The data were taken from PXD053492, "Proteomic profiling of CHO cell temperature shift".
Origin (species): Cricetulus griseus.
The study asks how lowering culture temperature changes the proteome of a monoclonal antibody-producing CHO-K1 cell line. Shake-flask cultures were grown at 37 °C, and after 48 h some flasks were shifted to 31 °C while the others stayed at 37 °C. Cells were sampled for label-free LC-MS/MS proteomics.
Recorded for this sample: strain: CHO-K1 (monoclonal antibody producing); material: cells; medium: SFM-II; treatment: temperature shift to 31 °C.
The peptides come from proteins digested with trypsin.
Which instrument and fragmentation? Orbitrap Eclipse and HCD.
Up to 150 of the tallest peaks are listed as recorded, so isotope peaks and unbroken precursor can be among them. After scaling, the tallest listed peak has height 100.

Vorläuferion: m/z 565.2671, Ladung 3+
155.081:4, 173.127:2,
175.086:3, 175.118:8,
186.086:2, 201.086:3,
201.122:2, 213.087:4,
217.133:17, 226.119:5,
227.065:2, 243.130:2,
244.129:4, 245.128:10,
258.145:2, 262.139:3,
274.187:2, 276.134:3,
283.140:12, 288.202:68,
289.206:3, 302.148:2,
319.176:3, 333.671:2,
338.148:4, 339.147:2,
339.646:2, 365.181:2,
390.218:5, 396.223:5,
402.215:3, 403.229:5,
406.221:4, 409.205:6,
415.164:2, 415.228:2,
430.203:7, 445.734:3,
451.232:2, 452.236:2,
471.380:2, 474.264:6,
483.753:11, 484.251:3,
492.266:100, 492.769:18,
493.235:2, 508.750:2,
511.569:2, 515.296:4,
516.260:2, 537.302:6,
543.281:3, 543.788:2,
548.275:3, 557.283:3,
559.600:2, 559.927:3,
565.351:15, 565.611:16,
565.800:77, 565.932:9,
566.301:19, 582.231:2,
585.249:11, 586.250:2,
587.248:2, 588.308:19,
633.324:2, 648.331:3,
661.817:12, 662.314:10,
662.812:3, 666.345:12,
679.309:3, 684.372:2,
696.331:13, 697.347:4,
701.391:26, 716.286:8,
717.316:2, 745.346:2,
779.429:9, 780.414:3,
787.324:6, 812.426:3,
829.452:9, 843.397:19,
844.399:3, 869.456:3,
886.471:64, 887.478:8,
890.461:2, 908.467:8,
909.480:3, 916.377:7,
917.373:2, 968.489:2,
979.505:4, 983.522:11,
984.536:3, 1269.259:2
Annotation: 227.065 b2-H2O; 244.129 y2-H2O; 262.139 y2; 333.671 y5(2+); 390.218 y6(2+); 409.205 y3; 445.734 y7-H2O(2+); 537.302 y4; 559.600 p-NH3(3+); 648.331 y5-H2O; 666.345 y5; 779.429 y6; 890.461 y7-H2O; 908.467 y7; 979.505 y8
Plausible peptides:
1. (+42.01)-SDKPNMAEIEKFDK (confidence 90%)
Modifications: acetylation on the N-terminus
Source protein: Thymosin beta (LOC118239413, A0A9J7K297)
Protein positions: 2-15
Protein's organism: Cricetulus griseus
Observed mass: 1692.779 Da
Residues the ladder does not order: S1-M6, D13-K14